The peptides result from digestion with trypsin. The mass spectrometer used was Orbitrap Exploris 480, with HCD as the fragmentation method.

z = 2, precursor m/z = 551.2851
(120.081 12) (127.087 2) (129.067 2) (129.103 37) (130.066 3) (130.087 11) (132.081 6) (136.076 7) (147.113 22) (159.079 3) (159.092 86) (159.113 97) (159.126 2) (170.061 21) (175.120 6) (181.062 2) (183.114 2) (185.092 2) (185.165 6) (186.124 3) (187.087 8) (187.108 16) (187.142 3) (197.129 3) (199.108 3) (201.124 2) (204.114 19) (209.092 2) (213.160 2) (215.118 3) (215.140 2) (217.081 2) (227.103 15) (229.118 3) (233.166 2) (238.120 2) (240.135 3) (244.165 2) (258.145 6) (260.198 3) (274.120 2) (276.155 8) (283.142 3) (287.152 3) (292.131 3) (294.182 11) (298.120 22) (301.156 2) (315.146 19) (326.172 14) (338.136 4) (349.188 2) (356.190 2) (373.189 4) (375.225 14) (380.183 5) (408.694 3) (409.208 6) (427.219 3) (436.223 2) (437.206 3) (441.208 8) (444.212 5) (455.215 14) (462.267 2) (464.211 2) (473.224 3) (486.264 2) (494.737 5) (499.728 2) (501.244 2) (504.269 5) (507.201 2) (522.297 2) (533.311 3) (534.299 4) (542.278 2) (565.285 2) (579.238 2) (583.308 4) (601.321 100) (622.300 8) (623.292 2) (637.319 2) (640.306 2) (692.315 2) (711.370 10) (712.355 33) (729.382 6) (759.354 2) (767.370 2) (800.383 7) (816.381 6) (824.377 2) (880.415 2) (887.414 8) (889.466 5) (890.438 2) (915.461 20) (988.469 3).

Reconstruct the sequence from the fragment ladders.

Charge 2+ and m/z 551.2851 put the neutral mass of the precursor at 1100.556 Da.

Start at 19.018 (water plus a proton) and follow the y series from the C-terminus:
y1 147.113: +128.095 = K
y2 276.155: +129.042 = E
y3 375.225: +99.070 = V
y4 504.269: +129.044 = E
y5 601.321: +97.052 = P
y6 729.382: +128.061 = Q
y7 915.461: +186.079 = W
What remains between the final y ion and the whole peptide (MH+)? 186.10 = maybe S + V; order not shown

b series, N-terminal residue first, counted from a proton (1.007):
b2 187.108: +186.101 = maybe S + V; order not shown
b3 373.189: +186.081 = W
b4 501.244: +128.055 = Q

Sequence with mass gaps: <gap 186.101>WQPEVEK.

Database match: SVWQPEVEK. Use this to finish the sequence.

Gap 186.101 -> SV (186.100)
Its calculated mass is 1100.550 Da, and the precursor gives 1100.556.

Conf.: 99%
Ions assigned: 129.103 -> y1-H2O | 130.087 -> y1-NH3 | 147.113 -> y1 | 159.092 -> immonium W | 159.113 -> a2 | 187.108 -> b2 | 199.108 -> int. PE-CO | 201.124 -> int. EV-CO | 209.092 -> int. PE-H2O | 227.103 -> int. PE | 229.118 -> int. EV | 258.145 -> y2-H2O | 276.155 -> y2 | 287.152 -> int. WQ-CO | 315.146 -> int. WQ | 326.172 -> int. PEV | 356.190 -> y6-H2O++ | 373.189 -> b3 | 375.225 -> y3 | 455.215 -> int. PEVE | 501.244 -> b4 | 504.269 -> y4 | 542.278 -> parent-H2O++ | 583.308 -> y5-H2O | 601.321 -> y5 | 711.370 -> y6-H2O | 712.355 -> y6-NH3 | 729.382 -> y6 | 915.461 -> y7